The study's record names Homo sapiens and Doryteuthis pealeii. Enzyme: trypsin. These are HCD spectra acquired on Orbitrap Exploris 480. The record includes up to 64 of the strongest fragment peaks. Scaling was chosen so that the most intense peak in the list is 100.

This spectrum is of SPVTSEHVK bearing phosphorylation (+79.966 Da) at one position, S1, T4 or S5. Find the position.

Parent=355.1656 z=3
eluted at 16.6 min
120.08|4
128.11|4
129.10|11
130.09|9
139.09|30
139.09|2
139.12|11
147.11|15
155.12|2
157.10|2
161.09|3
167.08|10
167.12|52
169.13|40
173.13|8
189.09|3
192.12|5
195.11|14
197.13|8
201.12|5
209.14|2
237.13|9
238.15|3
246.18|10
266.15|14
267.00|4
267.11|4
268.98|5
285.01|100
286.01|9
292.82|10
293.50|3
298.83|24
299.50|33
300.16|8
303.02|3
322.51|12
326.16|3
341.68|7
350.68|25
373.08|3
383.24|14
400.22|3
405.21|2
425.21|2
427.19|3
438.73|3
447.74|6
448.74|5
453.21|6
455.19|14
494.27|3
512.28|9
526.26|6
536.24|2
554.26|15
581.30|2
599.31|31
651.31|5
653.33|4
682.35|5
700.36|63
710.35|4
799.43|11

The modification is assigned to S1: S(+79.97)PVTSEHVK. The fragment evidence, y6++ at 350.68, y6 at 700.36 and y7 at 799.43, agrees with S1 but not with T4. Placement on S1 fits y6++ at 350.68, y5 at 599.31 and y6 at 700.36; placement on S5 does not.

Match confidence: 99%
Explained peaks: y1-H2O (129.10); y1-NH3 (130.09); y1 (147.11); b2-H3PO4 (167.08); y3++ (192.12); y2 (246.18); b3-H3PO4 (266.15); y8+++ (299.50); y5++ (300.16); prec-H3PO4+++ (322.51); y6-H2O++ (341.68); y6++ (350.68); y3 (383.24); y7++ (400.22); y8++ (448.74); int SEHV (453.21); int TSEH (455.19); y4-H2O (494.27); y4 (512.28); y5-H2O (581.30); y5 (599.31); int PVTSEH (651.31); y6-H2O (682.35); y6 (700.36); y7 (799.43)